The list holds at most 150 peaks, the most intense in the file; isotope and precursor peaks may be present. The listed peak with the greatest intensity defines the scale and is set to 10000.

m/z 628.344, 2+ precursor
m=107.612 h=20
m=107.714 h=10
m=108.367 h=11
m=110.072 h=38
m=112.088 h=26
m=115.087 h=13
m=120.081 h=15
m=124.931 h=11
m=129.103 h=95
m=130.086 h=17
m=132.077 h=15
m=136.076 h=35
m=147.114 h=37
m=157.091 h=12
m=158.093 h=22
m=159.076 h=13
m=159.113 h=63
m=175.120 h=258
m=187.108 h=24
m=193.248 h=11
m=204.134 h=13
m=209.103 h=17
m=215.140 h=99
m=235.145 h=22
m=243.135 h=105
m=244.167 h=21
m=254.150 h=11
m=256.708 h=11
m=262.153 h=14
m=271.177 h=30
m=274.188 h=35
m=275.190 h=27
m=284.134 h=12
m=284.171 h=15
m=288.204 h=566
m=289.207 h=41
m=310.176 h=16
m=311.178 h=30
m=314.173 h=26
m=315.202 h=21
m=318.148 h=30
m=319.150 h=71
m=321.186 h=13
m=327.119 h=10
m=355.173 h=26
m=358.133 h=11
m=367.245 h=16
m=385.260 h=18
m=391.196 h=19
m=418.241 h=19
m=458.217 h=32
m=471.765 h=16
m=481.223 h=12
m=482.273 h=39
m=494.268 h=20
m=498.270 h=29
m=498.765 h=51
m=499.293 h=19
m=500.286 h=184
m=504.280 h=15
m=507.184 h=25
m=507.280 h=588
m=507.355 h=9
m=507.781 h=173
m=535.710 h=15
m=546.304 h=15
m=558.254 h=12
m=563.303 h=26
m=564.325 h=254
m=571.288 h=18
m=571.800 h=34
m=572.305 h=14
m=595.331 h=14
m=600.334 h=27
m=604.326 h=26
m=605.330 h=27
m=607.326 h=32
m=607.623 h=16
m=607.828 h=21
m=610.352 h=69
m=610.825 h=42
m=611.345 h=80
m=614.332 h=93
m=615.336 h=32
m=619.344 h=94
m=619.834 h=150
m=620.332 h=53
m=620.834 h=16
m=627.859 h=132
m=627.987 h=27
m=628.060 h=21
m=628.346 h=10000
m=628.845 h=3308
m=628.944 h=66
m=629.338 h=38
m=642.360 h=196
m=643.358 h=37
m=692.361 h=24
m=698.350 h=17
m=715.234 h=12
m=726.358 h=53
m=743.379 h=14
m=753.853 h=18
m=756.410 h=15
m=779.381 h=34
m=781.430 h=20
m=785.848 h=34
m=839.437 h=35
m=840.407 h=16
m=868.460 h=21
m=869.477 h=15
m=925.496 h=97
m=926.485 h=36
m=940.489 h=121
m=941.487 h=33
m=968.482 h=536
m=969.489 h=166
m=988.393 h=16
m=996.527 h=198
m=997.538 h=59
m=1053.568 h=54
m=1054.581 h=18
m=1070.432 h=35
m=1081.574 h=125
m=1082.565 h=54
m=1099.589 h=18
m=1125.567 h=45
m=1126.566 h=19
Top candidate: LEAGSRPQEIR
Match probability: 99%
Lower-ranked matches: none
Modified residues: none
Molecular formula: C52H90N18O18
Source protein: Uncharacterized protein (DVU_0125, Q72FT8)
Residues: 99-109
Observed mass: 1254.673 Da
Stretches of unproven order: G4-R6, P7-Q8
What each peak is:
Imm-R-NH3 112.088
y1-NH3 158.093
y1 175.120
a2 215.140
b2 243.135
y2-NH3 271.177
y2 288.204
y2 iso1 289.207
b3 314.173
y8^2 471.765
y9-H2O^2 498.270
y9-NH3^2 498.765
y9^2 507.280
y9^2 iso1 507.781
y10^2 571.800
y10^2 iso1 572.305
b6 614.332
b6 iso1 615.336
precursor-H2O^2 619.344
precursor-NH3^2 619.834
precursor-NH3^2 iso1 620.332
precursor-NH3^2 iso2 620.834
precursor^2 628.346
precursor^2 iso1 628.845
y5 642.360
y6-NH3 781.430
b8 839.437
y7-NH3 868.460
y8-NH3 925.496
a9 940.489
a9 iso1 941.487
b9 968.482
b9 iso1 969.489
y9-NH3 996.527
y9-NH3 iso1 997.538
a10 1053.568
a10 iso1 1054.581
b10 1081.574
y10-NH3 1125.567
y10-NH3 iso1 1126.566

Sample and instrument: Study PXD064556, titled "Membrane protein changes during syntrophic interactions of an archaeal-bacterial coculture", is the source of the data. The study's record names Nitratidesulfovibrio vulgaris str. Hildenborough and Methanococcus maripaludis S2. Experimental condition: material: whole cells; medium: CCMA medium, anaerobic, 37 °C; time: stationary phase. Peptides were generated by digestion with trypsin. Mass spectrometer Orbitrap Exploris 480, fragmentation HCD.